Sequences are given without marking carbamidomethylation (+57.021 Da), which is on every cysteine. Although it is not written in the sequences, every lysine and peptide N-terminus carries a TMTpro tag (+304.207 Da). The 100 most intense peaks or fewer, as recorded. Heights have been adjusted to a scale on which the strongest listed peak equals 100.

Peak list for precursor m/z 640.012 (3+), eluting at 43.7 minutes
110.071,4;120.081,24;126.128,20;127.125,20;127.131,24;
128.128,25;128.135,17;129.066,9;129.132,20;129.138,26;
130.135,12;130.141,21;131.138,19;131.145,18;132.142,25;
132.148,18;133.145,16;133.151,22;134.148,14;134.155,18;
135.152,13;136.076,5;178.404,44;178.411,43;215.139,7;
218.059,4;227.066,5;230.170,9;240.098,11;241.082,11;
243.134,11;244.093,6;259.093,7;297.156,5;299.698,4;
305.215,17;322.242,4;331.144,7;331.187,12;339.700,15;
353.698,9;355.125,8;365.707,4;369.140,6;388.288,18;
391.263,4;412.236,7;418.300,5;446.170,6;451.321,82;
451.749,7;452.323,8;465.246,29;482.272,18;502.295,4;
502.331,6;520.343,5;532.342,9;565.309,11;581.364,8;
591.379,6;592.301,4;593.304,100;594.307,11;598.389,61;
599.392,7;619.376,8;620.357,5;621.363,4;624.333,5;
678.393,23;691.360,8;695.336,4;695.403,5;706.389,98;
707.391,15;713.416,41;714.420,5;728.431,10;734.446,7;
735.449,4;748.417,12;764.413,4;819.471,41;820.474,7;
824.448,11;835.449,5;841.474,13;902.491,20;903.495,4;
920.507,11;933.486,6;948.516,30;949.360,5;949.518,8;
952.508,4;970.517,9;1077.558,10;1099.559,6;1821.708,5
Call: CQILEEQDFK
Probability: 99%
Modifications: only the fixed ones
Calculated mass: 1917.0163 Da
Cleavages seen: 9 of 9
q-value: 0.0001
From protein: Glomulin (GLMN, Q92990)
Position in protein: 13-22
Protein's organism: Homo sapiens
What each peak is: 120.08: imm F, 126.13: tag reporter, 127.13: tag reporter, 127.13: tag reporter, 128.13: tag reporter, 128.14: tag reporter, 129.13: tag reporter, 129.14: tag reporter, 130.14: tag reporter, 130.14: tag reporter, 131.14: tag reporter, 131.15: tag reporter, 132.14: tag reporter, 132.15: tag reporter, 133.15: tag reporter, 133.15: tag reporter, 134.15: tag reporter, 134.16: tag reporter, 135.15: tag reporter, 215.14: int. LE-CO, 241.08: int. EE-H2O, 243.13: int. LE, 244.09: int. QD, 259.09: int. EE, 299.70: y2++, 305.22: intact tag, 412.24: y4-H2O++, 451.32: y1+, 452.32: y1+ 13C, 465.25: b1+, 565.31: a2+, 581.36: y2-NH3+, 593.30: b2+, 594.31: b2+ 13C, 598.39: y2+, 599.39: y2+ 13C, 678.39: a3+, 695.40: y3-H2O+, 706.39: b3+, 707.39: b3+ 13C, 713.42: y3+, 714.42: y3+ 13C, 819.47: b4+, 820.47: b4+ 13C, 824.45: y4-NH3+, 841.47: y4+, 948.52: b5+, 949.52: b5+ 13C, 952.51: y5-H2O+, 970.52: y5+, 1077.56: b6+, 1099.56: y6+

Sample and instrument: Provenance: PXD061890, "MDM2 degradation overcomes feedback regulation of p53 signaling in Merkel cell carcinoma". Sample from Homo sapiens. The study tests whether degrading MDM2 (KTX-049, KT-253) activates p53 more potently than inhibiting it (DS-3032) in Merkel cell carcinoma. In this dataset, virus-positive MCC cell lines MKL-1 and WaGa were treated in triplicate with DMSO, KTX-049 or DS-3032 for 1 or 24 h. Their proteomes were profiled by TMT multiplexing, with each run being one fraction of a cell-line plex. The protein sample was treated with trypsin for digestion. The instrument was Orbitrap Fusion Lumos, and the fragmentation method was HCD.